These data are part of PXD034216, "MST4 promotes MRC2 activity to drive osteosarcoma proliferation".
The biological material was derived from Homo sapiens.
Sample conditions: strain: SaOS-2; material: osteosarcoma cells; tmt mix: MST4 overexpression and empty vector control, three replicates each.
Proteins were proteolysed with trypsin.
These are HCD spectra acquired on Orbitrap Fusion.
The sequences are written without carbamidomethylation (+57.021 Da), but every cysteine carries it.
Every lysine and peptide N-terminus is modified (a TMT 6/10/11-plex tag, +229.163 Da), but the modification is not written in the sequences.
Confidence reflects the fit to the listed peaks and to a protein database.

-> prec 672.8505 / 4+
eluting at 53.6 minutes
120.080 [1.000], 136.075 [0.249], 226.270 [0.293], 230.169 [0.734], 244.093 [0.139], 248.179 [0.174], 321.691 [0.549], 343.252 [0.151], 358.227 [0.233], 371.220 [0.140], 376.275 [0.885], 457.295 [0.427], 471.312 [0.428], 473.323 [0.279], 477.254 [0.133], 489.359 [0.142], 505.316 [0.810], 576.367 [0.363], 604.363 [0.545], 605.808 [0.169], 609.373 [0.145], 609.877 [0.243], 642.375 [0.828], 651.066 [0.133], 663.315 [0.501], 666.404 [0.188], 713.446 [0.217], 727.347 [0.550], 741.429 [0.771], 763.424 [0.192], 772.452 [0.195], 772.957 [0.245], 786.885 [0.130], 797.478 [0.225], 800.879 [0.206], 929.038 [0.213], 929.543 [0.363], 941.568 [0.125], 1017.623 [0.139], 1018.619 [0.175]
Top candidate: LNFHPDQEDQFFSLVHEK
Certainty: confident, 99%
Chemical formula: C118[13C]8H184N28[15N]2O35
Theoretical neutral mass: 2687.3749 Da
Error: -0.8 ppm
Bonds covered: 11 of 17
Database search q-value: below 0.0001
Protein match: FAST kinase domain-containing protein 4 (TBRG4, Q969Z0)
Position in protein: 379-396
Species: Homo sapiens
Precursor neutral mass: 2687.373 Da
Order not fixed by the main ion series: H4-D6, Q7-E8, F12-V15
Peak annotations:
120.080 F immonium
230.169 intact tag
244.093 internal DQ
321.691 y3++
343.252 b1
376.275 y1
457.295 b2
477.254 b6++
505.316 y2
576.367 a3
604.363 b3
605.808 b8++
642.375 y3
663.315 b9++
727.347 b10++
800.879 b11++